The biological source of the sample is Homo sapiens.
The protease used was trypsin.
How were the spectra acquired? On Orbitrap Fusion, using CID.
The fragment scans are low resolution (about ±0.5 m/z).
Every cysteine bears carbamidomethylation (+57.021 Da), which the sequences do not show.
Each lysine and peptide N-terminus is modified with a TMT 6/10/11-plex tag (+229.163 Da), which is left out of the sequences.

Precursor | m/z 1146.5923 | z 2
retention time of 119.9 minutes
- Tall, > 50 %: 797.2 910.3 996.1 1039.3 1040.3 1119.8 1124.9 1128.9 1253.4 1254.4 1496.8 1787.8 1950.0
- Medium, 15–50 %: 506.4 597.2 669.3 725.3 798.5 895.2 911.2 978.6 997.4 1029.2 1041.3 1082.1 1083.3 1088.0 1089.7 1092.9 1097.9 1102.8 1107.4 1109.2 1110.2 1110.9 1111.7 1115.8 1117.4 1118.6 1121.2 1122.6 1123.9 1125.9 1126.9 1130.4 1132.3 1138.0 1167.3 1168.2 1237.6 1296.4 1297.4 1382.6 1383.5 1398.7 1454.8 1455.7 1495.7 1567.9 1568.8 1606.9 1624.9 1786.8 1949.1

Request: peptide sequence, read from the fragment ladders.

With m/z 1146.5923 and charge 2+, the precursor has a neutral mass of 2291.170 Da.

y ladder from the C-terminus, baseline water + proton = 19.018:
y 597.2: +578.2 = residues left unassigned
y 725.3: +128.1 = Q
y 895.2: +169.9 = a gap, perhaps A + V, or G + L/I
y 996.1: +100.9 = T
y 1253.4: +257.3 = a gap, perhaps A + W, or C(+57.02) + P, or E + Q, or R + T
y 1382.6: +129.2 = E
y 1495.7: +113.1 = L/I
y 1786.8: +291.1 = a gap, perhaps C(+57.02) + M, or Q + Y
y 1950.0: +163.2 = Y
Last y ion to MH+: 342.2 = L/I with the terminal +229.16

b series read N-terminus first; origin at a proton (1.007):
b2 506.4: +505.4 = a gap, perhaps E + F, or E + M(+15.99), or L/I + Y, after taking off the terminal +229.16
b3 669.3: +162.9 = Y
b4 797.2: +127.9 = Q
b5 910.3: +113.1 = L/I
b6 1039.3: +129.0 = E
b7 1167.3: +128.0 = Q
b8 1296.4: +129.1 = E
b10 1454.8: +158.4 = a gap, perhaps A + S, or G + T
b11 1567.9: +113.1 = L/I

Joining the ladders at b 1454.8 and y 895.2: 56.8 = G

Sequence with mass gaps: LYYQLEQETGLQ<578.2>. L stands for leucine or isoleucine, which have the same mass.

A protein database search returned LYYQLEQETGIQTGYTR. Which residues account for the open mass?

578.2 = TGYTR (calculated 578.281)
Whole peptide: calculated 2291.164 Da, measured 2291.170.

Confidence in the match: almost certain, 99%
Fragment assignments: 506.4 b2, 597.2 y5, 669.3 b3, 725.3 y6, 797.2 b4, 895.2 y8, 910.3 b5, 911.2 b5 isotope, 996.1 y9, 1039.3 b6, 1040.3 b6 isotope, 1107.4 y10-H2O, 1167.3 b7, 1168.2 b7 isotope, 1253.4 y11, 1296.4 b8, 1382.6 y12, 1454.8 b10, 1455.7 b10 isotope, 1495.7 y13, 1567.9 b11, 1786.8 y15, 1950.0 y16